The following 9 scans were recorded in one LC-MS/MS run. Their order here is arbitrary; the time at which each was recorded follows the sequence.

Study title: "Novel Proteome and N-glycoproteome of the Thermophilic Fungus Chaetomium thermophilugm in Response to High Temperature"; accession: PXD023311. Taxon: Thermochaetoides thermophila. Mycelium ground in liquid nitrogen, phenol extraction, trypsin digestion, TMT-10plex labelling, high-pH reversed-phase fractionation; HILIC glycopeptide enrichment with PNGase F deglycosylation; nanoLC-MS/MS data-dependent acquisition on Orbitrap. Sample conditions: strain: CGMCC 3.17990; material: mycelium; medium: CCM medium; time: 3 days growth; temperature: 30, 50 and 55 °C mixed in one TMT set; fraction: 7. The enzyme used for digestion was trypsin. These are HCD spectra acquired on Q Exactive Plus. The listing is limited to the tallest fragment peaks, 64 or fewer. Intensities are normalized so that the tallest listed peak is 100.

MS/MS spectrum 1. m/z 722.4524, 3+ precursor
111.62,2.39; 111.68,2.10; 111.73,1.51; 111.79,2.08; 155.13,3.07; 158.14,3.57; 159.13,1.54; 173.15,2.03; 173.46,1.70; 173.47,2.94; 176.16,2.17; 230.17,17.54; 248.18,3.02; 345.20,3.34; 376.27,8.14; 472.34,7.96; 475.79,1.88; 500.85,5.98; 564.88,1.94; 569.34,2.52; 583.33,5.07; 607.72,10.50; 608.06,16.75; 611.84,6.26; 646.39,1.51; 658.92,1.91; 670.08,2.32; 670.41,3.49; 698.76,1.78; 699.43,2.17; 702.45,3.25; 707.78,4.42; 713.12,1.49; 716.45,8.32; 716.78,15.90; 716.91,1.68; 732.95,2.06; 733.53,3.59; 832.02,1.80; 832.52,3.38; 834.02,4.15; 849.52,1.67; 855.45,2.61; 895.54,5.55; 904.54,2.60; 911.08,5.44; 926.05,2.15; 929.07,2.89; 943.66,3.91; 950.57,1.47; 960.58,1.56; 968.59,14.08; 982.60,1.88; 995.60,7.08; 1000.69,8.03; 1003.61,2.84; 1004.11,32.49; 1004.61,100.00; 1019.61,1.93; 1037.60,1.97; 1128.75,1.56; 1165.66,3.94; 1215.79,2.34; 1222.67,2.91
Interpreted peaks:
m/z 376.27: y1
m/z 733.53: y2
m/z 943.66: y4
m/z 472.34: y4^2+
m/z 1000.69: y5
m/z 500.85: y5^2+
m/z 1128.75: y6
m/z 564.88: y6^2+
m/z 1215.79: y7
m/z 658.92: y8^2+
m/z 911.08: y10^2+
m/z 607.72: y10^3+
m/z 345.20: b1
m/z 702.45: b2
m/z 849.52: b3
m/z 950.57: b4
m/z 475.79: b4^2+
m/z 1037.60: b5
m/z 1165.66: b6
m/z 583.33: b6^2+
m/z 1222.67: b7
m/z 611.84: b7^2+
m/z 716.91: b9^2+
m/z 895.54: b10^2+
m/z 716.45: precursor-H2O^3+
m/z 716.78: precursor-NH3^3+
m/z 230.17: tag ion
m/z 608.06: y10^3+ 13C
Match: [TMT6plex]-DK[TMT6plex]FTSQGPLK[TMT6plex]K[TMT6plex] (prob. 99%)
Eluted at 15.6 min

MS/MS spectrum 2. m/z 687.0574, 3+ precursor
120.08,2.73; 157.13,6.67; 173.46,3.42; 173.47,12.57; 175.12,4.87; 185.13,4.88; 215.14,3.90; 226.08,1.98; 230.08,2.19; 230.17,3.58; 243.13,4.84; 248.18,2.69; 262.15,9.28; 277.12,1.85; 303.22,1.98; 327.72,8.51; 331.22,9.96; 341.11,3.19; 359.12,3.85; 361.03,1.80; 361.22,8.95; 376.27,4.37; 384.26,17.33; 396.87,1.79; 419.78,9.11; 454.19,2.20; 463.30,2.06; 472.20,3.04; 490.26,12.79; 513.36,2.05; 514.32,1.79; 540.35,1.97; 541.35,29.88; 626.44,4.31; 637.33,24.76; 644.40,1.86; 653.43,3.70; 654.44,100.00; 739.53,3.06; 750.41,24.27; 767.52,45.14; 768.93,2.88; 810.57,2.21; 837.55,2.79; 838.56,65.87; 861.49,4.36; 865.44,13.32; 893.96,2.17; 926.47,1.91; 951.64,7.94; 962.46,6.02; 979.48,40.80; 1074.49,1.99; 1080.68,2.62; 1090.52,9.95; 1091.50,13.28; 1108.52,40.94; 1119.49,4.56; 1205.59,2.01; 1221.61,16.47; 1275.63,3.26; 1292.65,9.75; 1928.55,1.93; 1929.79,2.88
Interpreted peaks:
m/z 175.12: y1
m/z 262.15: y2
m/z 361.22: y3
m/z 490.26: y4
m/z 637.33: y5
m/z 750.41: y6
m/z 865.44: y7
m/z 979.48: y8
m/z 1108.52: y9
m/z 1221.61: y10
m/z 1292.65: y11
m/z 331.22: b1
m/z 541.35: b3
m/z 654.44: b4
m/z 767.52: b5
m/z 838.56: b6
m/z 951.64: b7
m/z 1080.68: b8
m/z 962.46: y8-NH3
m/z 1090.52: y9-H2O
m/z 1091.50: y9-NH3
m/z 1275.63: y11-NH3
m/z 303.22: a1
m/z 513.36: a3
m/z 626.44: a4
m/z 739.53: a5
m/z 810.57: a6
m/z 157.13: LA-CO internal
m/z 185.13: LA internal
m/z 215.14: IE-CO internal
m/z 230.08: ND internal
m/z 243.13: IE internal
m/z 277.12: FE internal
m/z 341.11: END-H2O internal
m/z 359.12: END internal
m/z 472.20: IEND internal
m/z 120.08: imm. F
m/z 230.17: tag ion
Match: [TMT6plex]-TPLLLAIENDLFEVSR (prob. 99%)
Eluted at 38.2 min

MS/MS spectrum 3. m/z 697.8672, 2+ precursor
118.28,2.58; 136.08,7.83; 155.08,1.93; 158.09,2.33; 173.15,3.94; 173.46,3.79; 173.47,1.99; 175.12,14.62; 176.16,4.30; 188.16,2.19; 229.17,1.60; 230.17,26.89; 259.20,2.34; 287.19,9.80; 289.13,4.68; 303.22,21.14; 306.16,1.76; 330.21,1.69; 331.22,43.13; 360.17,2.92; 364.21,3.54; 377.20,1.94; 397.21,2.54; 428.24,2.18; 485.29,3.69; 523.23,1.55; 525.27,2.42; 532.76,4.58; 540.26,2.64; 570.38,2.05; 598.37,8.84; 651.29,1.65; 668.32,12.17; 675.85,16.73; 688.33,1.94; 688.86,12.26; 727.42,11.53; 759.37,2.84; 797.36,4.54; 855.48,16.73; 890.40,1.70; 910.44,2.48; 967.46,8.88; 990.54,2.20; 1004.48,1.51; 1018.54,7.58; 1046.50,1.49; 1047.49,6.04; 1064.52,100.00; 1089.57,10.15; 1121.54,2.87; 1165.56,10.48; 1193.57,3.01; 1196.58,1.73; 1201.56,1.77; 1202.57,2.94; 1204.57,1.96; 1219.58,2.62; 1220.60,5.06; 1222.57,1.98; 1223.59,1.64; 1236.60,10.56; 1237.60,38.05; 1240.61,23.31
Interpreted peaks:
m/z 175.12: y1
m/z 306.16: y2
m/z 377.20: y3
m/z 540.26: y4
m/z 668.32: y5
m/z 797.36: y6
m/z 910.44: y7
m/z 967.46: y8
m/z 1064.52: y9
m/z 532.76: y9^2+
m/z 331.22: b1
m/z 485.29: b3
m/z 598.37: b4
m/z 727.42: b5
m/z 855.48: b6
m/z 1018.54: b7
m/z 1089.57: b8
m/z 158.09: y1-NH3
m/z 289.13: y2-NH3
m/z 360.17: y3-NH3
m/z 523.23: y4-NH3
m/z 651.29: y5-NH3
m/z 1046.50: y9-H2O
m/z 1047.49: y9-NH3
m/z 303.22: a1
m/z 570.38: a4
m/z 688.86: precursor-H2O^2+
m/z 155.08: PG internal
m/z 397.21: PGLE internal
m/z 525.27: PGLEQ internal
m/z 688.33: PGLEQY internal
m/z 136.08: imm. Y
m/z 230.17: tag ion
Match: [TMT6plex]-TPGLEQYAMR (prob. 99%)
Eluted at 19.4 min

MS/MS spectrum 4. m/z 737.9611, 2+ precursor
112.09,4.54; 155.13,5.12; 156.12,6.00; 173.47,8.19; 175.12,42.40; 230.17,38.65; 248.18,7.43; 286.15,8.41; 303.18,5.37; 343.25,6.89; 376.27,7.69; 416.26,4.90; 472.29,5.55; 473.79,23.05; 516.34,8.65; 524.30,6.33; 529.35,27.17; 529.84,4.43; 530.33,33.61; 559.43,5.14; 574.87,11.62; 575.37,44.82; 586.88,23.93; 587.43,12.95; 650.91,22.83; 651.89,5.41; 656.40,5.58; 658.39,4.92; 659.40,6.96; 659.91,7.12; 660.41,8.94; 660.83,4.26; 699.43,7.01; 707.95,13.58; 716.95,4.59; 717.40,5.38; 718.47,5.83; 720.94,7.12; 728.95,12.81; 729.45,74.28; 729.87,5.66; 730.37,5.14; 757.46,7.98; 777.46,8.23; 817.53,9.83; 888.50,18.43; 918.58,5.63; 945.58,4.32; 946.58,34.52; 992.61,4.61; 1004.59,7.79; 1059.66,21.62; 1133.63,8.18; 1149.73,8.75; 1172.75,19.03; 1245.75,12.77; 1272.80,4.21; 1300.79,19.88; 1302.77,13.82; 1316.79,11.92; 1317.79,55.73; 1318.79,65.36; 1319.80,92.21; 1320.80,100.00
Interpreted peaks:
m/z 175.12: y1
m/z 303.18: y2
m/z 416.26: y3
m/z 529.35: y4
m/z 658.39: y5
m/z 757.46: y6
m/z 888.50: y7
m/z 587.43: b1
m/z 718.47: b2
m/z 817.53: b3
m/z 946.58: b4
m/z 473.79: b4^2+
m/z 1059.66: b5
m/z 530.33: b5^2+
m/z 1172.75: b6
m/z 586.88: b6^2+
m/z 1300.79: b7
m/z 650.91: b7^2+
m/z 286.15: y2-NH3
m/z 559.43: a1
m/z 918.58: a4
m/z 1272.80: a7
m/z 728.95: precursor-H2O^2+
m/z 729.45: precursor-NH3^2+
m/z 112.09: imm. R-NH3
m/z 230.17: tag ion
Match: [TMT6plex]-K[TMT6plex]MVEIIQR (prob. 99%)
Eluted at 17.2 min

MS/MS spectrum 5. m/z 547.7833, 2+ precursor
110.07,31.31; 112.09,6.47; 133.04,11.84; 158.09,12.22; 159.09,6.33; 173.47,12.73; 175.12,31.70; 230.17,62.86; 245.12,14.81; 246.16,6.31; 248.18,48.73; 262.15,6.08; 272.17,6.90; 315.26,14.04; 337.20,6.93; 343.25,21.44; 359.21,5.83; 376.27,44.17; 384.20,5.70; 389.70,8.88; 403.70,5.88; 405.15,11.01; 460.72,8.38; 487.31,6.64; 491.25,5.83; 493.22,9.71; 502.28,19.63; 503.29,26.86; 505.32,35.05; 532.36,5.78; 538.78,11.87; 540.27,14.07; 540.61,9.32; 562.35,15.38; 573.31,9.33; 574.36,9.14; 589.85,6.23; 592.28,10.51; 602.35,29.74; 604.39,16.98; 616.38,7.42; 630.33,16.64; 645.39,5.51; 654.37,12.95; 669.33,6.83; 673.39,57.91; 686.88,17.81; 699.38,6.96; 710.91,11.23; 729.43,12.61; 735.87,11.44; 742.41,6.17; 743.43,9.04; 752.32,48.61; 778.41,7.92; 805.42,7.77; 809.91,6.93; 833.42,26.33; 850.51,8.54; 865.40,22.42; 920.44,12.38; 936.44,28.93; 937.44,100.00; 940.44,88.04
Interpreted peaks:
m/z 175.12: y1
m/z 262.15: y2
m/z 493.22: y4
m/z 592.28: y5
m/z 752.32: y6
m/z 343.25: b1
m/z 503.29: b2
m/z 602.35: b3
m/z 673.39: b4
m/z 833.42: b5
m/z 920.44: b6
m/z 158.09: y1-NH3
m/z 245.12: y2-NH3
m/z 405.15: y3-NH3
m/z 315.26: a1
m/z 574.36: a3
m/z 645.39: a4
m/z 805.42: a5
m/z 538.78: precursor-H2O^2+
m/z 112.09: imm. R-NH3
m/z 133.04: imm. C(cam)
m/z 230.17: tag ion
Match: [TMT6plex]-LC[Carbamidomethyl]VAC[Carbamidomethyl]SR (prob. 99%)
Eluted at 13.1 min

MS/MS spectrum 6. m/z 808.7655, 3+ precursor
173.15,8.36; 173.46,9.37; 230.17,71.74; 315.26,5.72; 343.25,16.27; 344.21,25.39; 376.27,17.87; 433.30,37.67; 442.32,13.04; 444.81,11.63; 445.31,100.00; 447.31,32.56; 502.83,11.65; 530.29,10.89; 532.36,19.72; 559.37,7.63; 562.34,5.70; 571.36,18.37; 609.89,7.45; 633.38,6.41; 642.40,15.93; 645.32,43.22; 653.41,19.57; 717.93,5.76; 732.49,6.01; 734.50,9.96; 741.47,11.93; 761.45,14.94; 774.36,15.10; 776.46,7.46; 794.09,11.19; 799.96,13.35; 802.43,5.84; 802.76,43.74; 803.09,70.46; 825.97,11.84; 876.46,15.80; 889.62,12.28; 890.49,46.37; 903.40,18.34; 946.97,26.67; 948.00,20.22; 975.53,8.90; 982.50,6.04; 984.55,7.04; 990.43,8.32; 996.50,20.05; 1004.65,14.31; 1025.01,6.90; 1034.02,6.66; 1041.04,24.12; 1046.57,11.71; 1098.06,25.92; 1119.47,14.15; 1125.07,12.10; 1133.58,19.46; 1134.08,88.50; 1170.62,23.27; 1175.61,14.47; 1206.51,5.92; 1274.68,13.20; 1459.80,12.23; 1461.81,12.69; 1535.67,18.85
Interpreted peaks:
m/z 376.27: y1
m/z 433.30: y2
m/z 532.36: y3
m/z 889.62: y4
m/z 445.31: y4^2+
m/z 1004.65: y5
m/z 502.83: y5^2+
m/z 559.37: y6^2+
m/z 609.89: y7^2+
m/z 653.41: y8^2+
m/z 717.93: y9^2+
m/z 761.45: y10^2+
m/z 825.97: y11^2+
m/z 890.49: y12^2+
m/z 948.00: y13^2+
m/z 1041.04: y14^2+
m/z 344.21: b1
m/z 530.29: b2
m/z 645.32: b3
m/z 774.36: b4
m/z 903.40: b5
m/z 990.43: b6
m/z 1119.47: b7
m/z 1206.51: b8
m/z 1535.67: b11
m/z 946.97: b12^2+
m/z 996.50: b13^2+
m/z 1025.01: b14^2+
m/z 802.76: precursor-H2O^3+
m/z 803.09: precursor-NH3^3+
m/z 230.17: tag ion
Match: [TMT6plex]-NWDEESESTIDK[TMT6plex]VGK[TMT6plex] (prob. 99%)
Eluted at 21.0 min

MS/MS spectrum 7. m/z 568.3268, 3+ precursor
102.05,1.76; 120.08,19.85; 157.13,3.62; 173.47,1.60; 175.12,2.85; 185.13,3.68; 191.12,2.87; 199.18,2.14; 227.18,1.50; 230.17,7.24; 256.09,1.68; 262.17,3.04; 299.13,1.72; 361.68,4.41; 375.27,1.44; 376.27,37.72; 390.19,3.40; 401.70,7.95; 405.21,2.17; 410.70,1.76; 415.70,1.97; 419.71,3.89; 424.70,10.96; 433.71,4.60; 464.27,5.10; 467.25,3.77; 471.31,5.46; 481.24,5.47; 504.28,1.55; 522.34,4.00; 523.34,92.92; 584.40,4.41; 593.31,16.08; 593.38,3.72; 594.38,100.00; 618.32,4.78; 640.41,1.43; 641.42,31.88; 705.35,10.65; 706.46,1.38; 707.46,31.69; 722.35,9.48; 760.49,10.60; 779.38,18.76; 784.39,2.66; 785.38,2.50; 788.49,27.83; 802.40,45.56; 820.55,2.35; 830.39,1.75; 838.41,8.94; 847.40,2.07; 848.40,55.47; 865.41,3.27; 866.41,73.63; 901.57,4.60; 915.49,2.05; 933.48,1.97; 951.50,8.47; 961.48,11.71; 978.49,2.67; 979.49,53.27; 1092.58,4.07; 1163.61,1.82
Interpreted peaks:
m/z 175.12: y1
m/z 405.21: y3
m/z 504.28: y4
m/z 618.32: y5
m/z 705.35: y6
m/z 802.40: y7
m/z 401.70: y7^2+
m/z 915.49: y8
m/z 471.31: b3
m/z 584.40: b4
m/z 641.42: b5
m/z 788.49: b6
m/z 901.57: b7
m/z 784.39: y7-H2O
m/z 785.38: y7-NH3
m/z 760.49: a6
m/z 299.13: PSN internal
m/z 102.05: imm. E
m/z 120.08: imm. F
m/z 230.17: tag ion
Match: [TMT6plex]-IGALGFLPSNVTER (prob. 99%)
Eluted at 30.7 min

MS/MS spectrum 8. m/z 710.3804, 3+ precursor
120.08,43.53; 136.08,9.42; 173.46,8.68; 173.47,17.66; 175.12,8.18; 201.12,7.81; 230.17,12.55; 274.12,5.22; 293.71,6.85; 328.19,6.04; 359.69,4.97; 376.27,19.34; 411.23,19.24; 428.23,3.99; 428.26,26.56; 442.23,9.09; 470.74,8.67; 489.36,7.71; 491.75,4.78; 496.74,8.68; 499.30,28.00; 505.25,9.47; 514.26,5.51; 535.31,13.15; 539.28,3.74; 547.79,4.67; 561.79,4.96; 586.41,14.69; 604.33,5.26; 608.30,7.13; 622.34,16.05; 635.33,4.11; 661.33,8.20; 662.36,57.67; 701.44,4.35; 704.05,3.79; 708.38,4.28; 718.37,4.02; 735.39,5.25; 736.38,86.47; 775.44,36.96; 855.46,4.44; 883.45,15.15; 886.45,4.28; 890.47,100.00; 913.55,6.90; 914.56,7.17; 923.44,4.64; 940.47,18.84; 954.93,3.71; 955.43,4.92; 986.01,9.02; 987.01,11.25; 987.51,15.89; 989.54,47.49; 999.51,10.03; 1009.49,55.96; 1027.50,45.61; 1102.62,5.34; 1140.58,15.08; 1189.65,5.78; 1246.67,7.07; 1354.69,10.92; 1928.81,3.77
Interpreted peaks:
m/z 175.12: y1
m/z 428.26: y4
m/z 499.30: y5
m/z 662.36: y6
m/z 775.44: y7
m/z 890.47: y8
m/z 989.54: y9
m/z 1102.62: y10
m/z 1189.65: y11
m/z 1246.67: y12
m/z 535.31: b3
m/z 622.34: b4
m/z 736.38: b5
m/z 883.45: b6
m/z 940.47: b7
m/z 1027.50: b8
m/z 1140.58: b9
m/z 1354.69: b11
m/z 411.23: y4-NH3
m/z 604.33: b4-H2O
m/z 718.37: b5-H2O
m/z 923.44: b7-NH3
m/z 1009.49: b8-H2O
m/z 708.38: a5
m/z 855.46: a6
m/z 999.51: a8
m/z 201.12: SL internal
m/z 328.19: LVD internal
m/z 120.08: imm. F
m/z 136.08: imm. Y
m/z 230.17: tag ion
Match: [TMT6plex]-ASFSNFGSLVDIYAPGVR (prob. 99%)
Eluted at 33.5 min

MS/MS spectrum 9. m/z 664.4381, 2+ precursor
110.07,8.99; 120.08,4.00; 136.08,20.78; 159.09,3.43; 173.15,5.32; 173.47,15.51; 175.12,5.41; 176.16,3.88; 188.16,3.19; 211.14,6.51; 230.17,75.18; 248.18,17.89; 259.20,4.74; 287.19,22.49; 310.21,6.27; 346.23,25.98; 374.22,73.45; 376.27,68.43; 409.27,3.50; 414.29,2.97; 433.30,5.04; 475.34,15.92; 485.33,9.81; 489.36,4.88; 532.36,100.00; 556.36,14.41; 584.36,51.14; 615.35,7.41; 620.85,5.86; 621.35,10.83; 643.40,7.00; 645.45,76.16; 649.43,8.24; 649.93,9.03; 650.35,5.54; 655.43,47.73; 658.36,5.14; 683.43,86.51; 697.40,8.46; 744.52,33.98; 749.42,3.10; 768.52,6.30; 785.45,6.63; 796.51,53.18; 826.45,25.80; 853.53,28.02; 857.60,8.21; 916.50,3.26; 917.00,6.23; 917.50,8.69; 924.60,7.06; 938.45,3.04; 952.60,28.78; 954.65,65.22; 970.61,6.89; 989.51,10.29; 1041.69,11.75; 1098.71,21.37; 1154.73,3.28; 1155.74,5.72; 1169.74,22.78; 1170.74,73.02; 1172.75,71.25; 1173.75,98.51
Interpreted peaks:
m/z 376.27: y1
m/z 475.34: y2
m/z 532.36: y3
m/z 645.45: y4
m/z 744.52: y5
m/z 857.60: y6
m/z 954.65: y7
m/z 1041.69: y8
m/z 287.19: b1
m/z 374.22: b2
m/z 584.36: b4
m/z 683.43: b5
m/z 796.51: b6
m/z 853.53: b7
m/z 952.60: b8
m/z 259.20: a1
m/z 346.23: a2
m/z 556.36: a4
m/z 768.52: a6
m/z 924.60: a8
m/z 655.43: precursor-H2O^2+
m/z 211.14: PL internal
m/z 310.21: PLV internal
m/z 230.17: tag ion
Match: [TMT6plex]-GSPLVIGVK[TMT6plex] (prob. 99%)
Eluted at 22.8 min